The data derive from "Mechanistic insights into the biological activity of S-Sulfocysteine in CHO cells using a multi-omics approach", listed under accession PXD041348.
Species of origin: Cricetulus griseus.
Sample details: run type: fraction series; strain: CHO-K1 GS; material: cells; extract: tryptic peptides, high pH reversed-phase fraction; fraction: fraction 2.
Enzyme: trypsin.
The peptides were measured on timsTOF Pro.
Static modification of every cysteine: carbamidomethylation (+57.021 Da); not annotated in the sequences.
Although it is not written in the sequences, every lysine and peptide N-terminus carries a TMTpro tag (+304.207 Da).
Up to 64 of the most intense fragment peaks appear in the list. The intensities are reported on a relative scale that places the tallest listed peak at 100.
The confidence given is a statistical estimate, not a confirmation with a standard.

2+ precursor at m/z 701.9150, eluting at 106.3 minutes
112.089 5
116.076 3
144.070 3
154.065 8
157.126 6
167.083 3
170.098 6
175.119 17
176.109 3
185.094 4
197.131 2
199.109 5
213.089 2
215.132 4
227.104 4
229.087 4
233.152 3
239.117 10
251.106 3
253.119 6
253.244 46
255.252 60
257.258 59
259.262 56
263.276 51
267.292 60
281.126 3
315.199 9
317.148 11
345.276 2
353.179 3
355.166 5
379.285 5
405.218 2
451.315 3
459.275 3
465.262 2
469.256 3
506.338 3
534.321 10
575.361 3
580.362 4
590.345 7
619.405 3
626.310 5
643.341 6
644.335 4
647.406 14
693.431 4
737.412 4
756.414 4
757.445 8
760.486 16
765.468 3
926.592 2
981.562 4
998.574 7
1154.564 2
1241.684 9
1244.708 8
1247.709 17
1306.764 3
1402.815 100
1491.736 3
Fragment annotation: y1 = 175.12, y5 = 643.34, b3 = 534.32, b4 = 647.41, b5 = 760.49, y5-NH3 = 626.31, prec = 1402.82
Rank 1: TGAIIPELER, probability 90%
Precursor mass error: +0.2 ppm
Backbone bonds with an ion: 4 of 9
Species: Cricetulus griseus
Observed mass: 1401.815 Da
Order not shown by the fragments: T1-A3, P6-E9